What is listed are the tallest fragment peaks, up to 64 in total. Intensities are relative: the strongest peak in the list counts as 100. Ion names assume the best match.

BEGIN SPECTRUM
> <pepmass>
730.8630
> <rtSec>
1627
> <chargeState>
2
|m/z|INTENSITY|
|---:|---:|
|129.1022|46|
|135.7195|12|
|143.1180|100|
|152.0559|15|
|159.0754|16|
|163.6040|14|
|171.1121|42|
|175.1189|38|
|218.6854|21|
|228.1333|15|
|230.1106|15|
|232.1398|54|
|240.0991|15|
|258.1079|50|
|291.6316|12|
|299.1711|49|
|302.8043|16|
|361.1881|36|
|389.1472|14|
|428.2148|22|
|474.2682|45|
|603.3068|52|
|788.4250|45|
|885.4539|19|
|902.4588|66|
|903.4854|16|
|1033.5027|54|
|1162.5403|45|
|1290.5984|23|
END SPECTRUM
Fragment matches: 175.1189 (y1+ +R); 232.1398 (y2+ +G); 361.1881 (y3+ +E); 474.2682 (y4+ +I); 603.3068 (y5+ +E); 788.4250 (y7+ +GK); 902.4588 (y8+ +N); 1033.5027 (y9+ +M); 1162.5403 (y10+ +E); 1290.5984 (y11+ +Q); 171.1121 (b2+ +AV); 299.1711 (b3+ +Q); 428.2148 (b4+ +E); 885.4539 (y8-NH3+); 143.1180 (a2+); 228.1333 (internal VQ); 230.1106 (internal QE-CO); 240.0991 (internal QE-H2O); 258.1079 (internal QE); 389.1472 (internal QEM)
Candidate: AVQEMNGKEIEGR, probability 99%
Modified residues: none
Elemental formula: C59H101N19O22S
Calculated monoisotopic mass: 1459.7089 Da
Explained intensity: 83%
Backbone bonds with an ion: 10 of 12
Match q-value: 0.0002
Source protein: 28 kDa ribonucleoprotein, chloroplastic (ALT_6542, A0AAN4PS04)
Position in protein: 301-313
Measured neutral mass: 1459.711 Da

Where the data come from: Conditions of this sample: material: conidial surface peptides (trypsin shaving); medium: potato dextrose agar. The digesting enzyme was trypsin. Instrument of acquisition: Q Exactive HF.